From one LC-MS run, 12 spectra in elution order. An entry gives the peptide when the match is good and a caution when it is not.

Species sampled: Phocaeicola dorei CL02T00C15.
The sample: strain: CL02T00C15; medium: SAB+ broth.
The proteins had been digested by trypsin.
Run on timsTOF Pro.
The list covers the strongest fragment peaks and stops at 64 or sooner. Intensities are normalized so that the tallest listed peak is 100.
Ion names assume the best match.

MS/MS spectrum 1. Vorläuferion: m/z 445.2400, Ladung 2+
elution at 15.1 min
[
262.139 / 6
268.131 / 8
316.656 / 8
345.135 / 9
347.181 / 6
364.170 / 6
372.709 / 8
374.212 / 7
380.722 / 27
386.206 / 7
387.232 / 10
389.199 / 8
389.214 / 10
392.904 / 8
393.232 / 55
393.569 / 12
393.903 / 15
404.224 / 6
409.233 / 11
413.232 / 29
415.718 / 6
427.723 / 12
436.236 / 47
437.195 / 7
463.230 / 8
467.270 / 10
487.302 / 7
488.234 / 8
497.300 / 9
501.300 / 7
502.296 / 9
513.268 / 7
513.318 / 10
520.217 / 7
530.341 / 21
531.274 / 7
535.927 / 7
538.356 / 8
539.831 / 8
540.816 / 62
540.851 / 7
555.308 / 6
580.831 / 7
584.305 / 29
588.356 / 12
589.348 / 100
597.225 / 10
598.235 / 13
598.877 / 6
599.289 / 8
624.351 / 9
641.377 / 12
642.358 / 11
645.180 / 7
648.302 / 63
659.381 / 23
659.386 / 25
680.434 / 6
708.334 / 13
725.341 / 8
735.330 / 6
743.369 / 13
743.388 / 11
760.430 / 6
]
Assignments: 530.34 [y4]; 659.39 [y5]; 760.43 [y6]; 380.72 [y6(2+)]; 743.37 [b6]; 513.32 [y4-NH3]; 641.38 [y5-H2O]; 642.36 [y5-NH3]; 436.24 [p-H2O(2+)]
Best candidate: ETENLRK
Estimated confidence: moderate, 75%

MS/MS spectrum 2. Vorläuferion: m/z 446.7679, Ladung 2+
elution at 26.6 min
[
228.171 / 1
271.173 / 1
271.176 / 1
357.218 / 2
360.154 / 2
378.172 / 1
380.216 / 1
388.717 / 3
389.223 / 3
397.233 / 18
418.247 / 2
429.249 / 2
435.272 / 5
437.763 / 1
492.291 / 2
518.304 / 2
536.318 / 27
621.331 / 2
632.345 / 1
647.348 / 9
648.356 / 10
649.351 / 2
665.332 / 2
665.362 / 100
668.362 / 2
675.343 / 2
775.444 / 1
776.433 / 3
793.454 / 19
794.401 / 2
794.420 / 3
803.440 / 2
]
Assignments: none made
Best candidate: not identified

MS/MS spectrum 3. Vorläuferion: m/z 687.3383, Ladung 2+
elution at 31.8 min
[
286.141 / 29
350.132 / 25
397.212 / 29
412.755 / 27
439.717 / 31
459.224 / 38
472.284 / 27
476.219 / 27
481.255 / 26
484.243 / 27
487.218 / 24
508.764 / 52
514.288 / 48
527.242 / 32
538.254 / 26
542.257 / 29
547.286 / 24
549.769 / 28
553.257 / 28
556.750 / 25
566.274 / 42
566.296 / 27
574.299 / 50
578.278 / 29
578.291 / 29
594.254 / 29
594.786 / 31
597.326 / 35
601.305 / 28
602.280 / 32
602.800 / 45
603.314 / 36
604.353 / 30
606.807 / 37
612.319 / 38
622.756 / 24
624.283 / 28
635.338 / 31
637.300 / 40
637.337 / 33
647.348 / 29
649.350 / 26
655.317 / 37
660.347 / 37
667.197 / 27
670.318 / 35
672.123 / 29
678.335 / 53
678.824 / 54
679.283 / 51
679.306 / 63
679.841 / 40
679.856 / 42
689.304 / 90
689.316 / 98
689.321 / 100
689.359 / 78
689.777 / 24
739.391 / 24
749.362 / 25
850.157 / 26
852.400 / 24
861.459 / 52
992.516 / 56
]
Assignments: 397.21 [y3]; 484.24 [y4]; 597.33 [y5]; 678.34 [p-H2O(2+)]; 678.82 [p-NH3(2+)]
Best candidate: SREQFELSSYK
Estimated confidence: low, 45%

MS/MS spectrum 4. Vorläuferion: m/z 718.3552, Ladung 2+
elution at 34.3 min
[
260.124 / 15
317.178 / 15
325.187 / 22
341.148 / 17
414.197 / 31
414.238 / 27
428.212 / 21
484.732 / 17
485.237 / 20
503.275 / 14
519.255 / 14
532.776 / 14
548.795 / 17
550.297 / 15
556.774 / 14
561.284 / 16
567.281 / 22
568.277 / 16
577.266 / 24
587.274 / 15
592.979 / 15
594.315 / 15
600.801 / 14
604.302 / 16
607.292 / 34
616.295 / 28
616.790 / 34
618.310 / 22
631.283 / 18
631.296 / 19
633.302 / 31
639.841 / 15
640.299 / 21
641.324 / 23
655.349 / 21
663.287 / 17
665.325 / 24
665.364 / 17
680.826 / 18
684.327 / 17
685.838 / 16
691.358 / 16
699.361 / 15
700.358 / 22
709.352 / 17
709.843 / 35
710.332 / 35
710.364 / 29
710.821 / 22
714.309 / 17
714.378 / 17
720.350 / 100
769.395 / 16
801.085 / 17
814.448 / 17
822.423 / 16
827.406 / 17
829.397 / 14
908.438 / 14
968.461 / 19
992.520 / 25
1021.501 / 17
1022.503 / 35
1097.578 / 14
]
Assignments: none made
Best candidate: no reliable match

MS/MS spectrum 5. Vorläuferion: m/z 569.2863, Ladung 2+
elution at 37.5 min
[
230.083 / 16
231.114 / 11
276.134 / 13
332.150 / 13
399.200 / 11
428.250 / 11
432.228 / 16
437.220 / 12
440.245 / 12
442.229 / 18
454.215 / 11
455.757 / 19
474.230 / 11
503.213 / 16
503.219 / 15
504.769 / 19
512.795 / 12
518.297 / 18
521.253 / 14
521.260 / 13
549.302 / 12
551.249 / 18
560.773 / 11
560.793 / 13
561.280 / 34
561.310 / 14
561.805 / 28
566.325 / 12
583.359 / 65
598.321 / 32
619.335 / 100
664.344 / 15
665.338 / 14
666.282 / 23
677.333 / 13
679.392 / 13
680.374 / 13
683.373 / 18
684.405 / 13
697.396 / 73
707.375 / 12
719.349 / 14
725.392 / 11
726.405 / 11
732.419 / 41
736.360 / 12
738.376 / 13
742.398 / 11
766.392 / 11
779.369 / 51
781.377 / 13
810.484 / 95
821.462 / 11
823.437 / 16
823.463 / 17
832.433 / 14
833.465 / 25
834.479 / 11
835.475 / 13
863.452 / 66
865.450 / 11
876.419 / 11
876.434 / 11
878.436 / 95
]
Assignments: none made
Best candidate: none found

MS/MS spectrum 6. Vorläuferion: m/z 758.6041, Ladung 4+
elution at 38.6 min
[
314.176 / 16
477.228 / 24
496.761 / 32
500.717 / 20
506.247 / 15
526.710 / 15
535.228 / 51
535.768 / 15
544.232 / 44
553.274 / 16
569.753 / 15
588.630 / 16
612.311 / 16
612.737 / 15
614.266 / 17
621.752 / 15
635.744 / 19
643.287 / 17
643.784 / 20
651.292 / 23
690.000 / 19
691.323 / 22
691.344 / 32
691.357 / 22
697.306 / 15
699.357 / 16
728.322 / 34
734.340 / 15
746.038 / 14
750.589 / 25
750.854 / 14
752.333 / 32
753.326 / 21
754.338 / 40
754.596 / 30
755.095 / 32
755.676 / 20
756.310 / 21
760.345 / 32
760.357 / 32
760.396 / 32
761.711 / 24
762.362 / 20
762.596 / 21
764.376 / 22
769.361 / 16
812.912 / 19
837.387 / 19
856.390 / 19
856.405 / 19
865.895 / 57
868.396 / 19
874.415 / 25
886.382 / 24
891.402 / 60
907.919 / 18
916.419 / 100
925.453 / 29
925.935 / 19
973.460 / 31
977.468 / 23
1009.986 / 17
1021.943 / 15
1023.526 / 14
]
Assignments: none made
Best candidate: none found

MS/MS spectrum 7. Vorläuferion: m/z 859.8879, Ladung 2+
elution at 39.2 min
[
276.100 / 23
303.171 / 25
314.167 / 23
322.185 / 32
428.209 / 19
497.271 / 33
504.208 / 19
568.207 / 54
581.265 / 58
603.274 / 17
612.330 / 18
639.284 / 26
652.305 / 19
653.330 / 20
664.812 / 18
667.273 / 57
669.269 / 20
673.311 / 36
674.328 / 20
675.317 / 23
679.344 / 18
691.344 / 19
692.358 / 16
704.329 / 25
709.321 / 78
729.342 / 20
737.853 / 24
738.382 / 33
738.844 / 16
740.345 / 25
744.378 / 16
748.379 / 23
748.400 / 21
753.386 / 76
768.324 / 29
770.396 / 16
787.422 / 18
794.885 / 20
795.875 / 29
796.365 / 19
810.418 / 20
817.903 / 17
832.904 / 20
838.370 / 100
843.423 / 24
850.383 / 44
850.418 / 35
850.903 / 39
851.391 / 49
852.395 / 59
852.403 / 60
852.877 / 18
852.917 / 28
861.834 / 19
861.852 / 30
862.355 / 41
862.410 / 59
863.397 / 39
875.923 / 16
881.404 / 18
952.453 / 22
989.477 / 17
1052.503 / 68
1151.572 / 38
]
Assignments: none made
Best candidate: none found

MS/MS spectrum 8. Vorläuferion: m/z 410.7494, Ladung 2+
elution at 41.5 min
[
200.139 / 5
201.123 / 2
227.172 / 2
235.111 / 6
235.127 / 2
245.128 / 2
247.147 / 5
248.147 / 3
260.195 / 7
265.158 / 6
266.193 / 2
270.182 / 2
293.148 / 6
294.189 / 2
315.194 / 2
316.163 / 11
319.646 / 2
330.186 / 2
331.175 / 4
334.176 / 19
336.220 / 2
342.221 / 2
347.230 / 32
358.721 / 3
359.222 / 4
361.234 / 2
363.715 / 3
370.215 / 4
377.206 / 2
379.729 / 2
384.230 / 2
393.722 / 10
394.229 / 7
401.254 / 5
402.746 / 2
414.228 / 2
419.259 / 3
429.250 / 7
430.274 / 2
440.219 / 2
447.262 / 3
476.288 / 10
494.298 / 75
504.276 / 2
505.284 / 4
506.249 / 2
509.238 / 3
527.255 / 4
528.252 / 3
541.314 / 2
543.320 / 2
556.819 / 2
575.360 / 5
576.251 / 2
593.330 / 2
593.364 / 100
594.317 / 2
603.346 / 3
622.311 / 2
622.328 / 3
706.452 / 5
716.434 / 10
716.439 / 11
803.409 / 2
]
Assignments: none made
Best candidate: none found

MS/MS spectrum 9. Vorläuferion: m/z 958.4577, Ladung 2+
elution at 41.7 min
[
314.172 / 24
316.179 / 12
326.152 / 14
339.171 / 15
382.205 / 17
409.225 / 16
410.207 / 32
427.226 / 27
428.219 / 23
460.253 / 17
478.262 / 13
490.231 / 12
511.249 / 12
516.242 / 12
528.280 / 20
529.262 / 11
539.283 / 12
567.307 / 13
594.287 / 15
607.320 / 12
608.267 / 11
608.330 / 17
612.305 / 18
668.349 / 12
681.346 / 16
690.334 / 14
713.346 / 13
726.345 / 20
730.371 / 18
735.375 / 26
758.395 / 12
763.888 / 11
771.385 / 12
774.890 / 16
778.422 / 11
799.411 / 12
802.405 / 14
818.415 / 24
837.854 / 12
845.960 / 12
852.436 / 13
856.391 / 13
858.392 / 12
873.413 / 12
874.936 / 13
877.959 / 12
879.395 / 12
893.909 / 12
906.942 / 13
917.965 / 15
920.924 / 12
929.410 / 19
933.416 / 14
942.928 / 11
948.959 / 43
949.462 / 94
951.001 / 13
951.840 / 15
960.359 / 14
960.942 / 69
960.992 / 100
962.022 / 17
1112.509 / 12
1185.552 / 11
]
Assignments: none made
Best candidate: unassigned

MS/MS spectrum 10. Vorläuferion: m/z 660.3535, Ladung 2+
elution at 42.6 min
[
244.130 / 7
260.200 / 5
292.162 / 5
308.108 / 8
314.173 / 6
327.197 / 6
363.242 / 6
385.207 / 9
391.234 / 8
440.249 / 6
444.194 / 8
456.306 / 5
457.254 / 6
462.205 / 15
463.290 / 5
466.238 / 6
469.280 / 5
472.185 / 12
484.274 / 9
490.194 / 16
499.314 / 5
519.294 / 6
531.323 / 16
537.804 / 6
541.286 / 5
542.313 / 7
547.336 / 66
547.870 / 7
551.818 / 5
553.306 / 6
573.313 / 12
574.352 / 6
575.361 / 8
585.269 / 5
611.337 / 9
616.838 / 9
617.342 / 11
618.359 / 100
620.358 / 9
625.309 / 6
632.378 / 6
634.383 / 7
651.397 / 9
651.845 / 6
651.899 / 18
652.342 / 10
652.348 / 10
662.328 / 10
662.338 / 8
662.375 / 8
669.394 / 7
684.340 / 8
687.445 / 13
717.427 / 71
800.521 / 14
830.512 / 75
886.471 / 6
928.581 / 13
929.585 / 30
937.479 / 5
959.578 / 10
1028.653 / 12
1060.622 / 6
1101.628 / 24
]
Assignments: none made
Best candidate: no reliable match
Seems to contain ions of: KYVQLLNVTLK, 2+, precursor 659.91. Ions: 391.23 [b3]; 519.29 [b4]; 574.35 [y5]; 632.38 [b5]; 687.45 [y6]; 800.52 [y7]; 928.58 [y8]

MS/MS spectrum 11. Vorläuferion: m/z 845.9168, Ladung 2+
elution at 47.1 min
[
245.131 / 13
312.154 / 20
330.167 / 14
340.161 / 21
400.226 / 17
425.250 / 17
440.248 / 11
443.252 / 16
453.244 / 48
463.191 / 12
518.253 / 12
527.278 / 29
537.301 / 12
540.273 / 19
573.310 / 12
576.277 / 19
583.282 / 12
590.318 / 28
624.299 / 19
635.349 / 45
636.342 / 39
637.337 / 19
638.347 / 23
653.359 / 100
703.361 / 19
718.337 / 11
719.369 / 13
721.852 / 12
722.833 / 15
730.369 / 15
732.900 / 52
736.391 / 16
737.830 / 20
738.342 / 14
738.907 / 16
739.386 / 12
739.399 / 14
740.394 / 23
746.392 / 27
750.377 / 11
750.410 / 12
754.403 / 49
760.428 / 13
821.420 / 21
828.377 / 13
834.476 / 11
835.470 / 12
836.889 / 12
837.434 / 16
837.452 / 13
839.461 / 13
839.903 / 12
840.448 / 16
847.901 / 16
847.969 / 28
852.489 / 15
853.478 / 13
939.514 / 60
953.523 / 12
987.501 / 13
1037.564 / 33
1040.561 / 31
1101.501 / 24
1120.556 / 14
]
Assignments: 1101.50 [y10]; 330.17 [b3]; 443.25 [b4]; 590.32 [b5]; 719.37 [b6]; 312.15 [b3-H2O]
Best candidate: DTILFEQPLDAADDK
Estimated confidence: very low, 25%

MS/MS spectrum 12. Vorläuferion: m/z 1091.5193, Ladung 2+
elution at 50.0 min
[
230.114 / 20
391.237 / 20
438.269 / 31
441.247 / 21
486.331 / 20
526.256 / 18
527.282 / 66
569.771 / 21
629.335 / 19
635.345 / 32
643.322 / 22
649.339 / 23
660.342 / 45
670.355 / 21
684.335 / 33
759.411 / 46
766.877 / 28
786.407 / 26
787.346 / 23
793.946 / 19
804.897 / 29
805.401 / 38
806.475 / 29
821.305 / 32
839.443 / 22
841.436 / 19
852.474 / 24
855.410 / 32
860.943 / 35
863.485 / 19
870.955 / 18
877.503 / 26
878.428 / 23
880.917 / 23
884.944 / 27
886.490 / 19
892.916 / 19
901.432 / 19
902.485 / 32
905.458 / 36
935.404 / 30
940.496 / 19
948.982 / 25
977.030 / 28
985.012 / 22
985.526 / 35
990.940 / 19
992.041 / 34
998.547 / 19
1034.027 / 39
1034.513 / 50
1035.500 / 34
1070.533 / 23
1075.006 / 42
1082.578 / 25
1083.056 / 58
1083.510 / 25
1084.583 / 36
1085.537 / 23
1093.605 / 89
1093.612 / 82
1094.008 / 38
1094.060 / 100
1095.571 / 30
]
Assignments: none made
Best candidate: none found